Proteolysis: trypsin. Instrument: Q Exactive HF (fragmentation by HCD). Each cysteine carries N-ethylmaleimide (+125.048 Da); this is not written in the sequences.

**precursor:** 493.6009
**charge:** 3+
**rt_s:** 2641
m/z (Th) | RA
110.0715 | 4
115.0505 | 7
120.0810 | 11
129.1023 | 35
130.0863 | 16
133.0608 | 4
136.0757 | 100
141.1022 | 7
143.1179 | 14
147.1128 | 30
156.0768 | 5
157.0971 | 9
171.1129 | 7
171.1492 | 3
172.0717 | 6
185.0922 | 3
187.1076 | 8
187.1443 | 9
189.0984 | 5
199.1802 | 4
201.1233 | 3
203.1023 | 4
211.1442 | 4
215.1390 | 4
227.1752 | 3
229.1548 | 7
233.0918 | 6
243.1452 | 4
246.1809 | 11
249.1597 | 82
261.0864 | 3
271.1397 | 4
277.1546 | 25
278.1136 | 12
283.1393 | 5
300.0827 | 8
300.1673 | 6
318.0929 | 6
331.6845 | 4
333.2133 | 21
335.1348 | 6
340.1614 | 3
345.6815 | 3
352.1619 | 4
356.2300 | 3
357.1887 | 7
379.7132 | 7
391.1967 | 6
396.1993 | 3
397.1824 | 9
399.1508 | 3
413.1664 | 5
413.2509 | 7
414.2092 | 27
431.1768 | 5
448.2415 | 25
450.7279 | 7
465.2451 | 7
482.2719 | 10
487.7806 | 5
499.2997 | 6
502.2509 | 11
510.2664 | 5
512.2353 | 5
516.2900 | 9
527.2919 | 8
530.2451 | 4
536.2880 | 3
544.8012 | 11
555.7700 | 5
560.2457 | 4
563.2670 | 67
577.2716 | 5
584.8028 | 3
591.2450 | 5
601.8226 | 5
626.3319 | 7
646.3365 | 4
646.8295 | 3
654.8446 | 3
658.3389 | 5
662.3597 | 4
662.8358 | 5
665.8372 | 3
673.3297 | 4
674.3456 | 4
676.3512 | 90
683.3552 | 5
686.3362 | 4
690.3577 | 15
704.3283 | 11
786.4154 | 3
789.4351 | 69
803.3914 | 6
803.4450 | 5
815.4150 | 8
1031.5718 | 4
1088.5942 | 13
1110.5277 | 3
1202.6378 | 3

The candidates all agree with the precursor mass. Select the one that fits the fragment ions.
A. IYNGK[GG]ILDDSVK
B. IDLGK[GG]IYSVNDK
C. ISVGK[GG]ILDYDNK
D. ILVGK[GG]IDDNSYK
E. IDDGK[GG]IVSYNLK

Option A.

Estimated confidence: 0.99
Explained peaks:
  147.1128 y1 +K
  246.1809 y2 +V
  333.2133 y3 +S
  448.2415 y4 +D
  563.2670 y5 +D
  676.3512 y6 +L
  789.4351 y7 +I
  516.2900 y8²⁺ +K[GG]
  1088.5942 y9 +G
  544.8012 y9²⁺
  1202.6378 y10 +N
  601.8226 y10²⁺
  683.3552 y11²⁺ +Y
  277.1546 b2 +IY
  391.1967 b3 +N
  690.3577 b5 +GK[GG]
  345.6815 b5²⁺
  803.4450 b6 +I
  129.1023 y1-H2O
  130.0863 y1-NH3
  229.1548 y2-NH3
  658.3389 y6-H2O
  536.2880 y9-NH3²⁺
  674.3456 y11-H2O²⁺
  673.3297 b5-NH3
  786.4154 b6-NH3
  249.1597 a2
  662.3597 a5
  172.0717 int. NG
  187.1076 int. SV
  199.1802 int. IL-CO
  227.1752 int. IL
  278.1136 int. YN
  300.0827 int. DDS-H2O
  300.1673 int. GK[GG]
  318.0929 int. DDS
  335.1348 int. YNG
  356.2300 int. K[GG]I
  413.2509 int. GK[GG]I
  414.2092 int. NGK[GG]
  431.1768 int. LDDS
  527.2919 int. NGK[GG]I
  577.2716 int. YNGK[GG]
  136.0757 imm. Y